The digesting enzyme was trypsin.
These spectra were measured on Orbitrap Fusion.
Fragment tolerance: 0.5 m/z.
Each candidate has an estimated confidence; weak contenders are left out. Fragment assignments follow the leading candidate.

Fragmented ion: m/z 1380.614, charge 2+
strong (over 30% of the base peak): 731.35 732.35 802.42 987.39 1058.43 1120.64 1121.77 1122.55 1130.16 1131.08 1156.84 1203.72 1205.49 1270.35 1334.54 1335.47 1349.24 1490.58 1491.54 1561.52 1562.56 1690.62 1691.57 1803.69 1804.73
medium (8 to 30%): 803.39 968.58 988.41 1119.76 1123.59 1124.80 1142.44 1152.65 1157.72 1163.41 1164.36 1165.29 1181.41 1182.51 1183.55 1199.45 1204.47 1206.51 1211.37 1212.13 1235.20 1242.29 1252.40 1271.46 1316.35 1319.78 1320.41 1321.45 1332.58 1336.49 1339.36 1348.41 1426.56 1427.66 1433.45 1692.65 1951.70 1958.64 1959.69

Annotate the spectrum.
y6 = 731.35 | y7 = 802.42 | y9 = 987.39 | y10 = 1058.43 | y11 = 1205.49 | y12 = 1334.54 | y13 = 1433.45 | y14 = 1490.58 | y15 = 1561.52 | y16 = 1690.62 | y17 = 1803.69 | y21(2+) = 1156.84 | b10 = 1199.45 | b11 = 1270.35 | b13 = 1426.56 | b18 = 1958.64 | b10-H2O = 1181.41 | b10-NH3 = 1182.51 | b11-H2O = 1252.40 | y6 13C = 732.35 | y7 13C = 803.39 | y9 13C = 988.41 | b10-NH3 13C = 1183.55 | y11 13C = 1206.51 | b11 13C = 1271.46 | y12 13C = 1335.47 | b13 13C = 1427.66 | y14 13C = 1491.54 | y15 13C = 1562.56 | y16 13C = 1691.57 | y17 13C = 1804.73 | b18 13C = 1959.69

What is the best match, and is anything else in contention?
FGQDFNTFLEAGVEM[Oxidation]AGQAPSQEDR (99%)

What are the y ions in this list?
y6, y7, y9, y10, y11, y12, y13, y14, y15, y16, y17 and y21.

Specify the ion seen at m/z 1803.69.
You are looking at y17 at m/z 1803.69, which corresponds to the last 17 residues (LEAGVEMAGQAPSQEDR), charge 1+.

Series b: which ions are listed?
b10, b11, b13 and b18.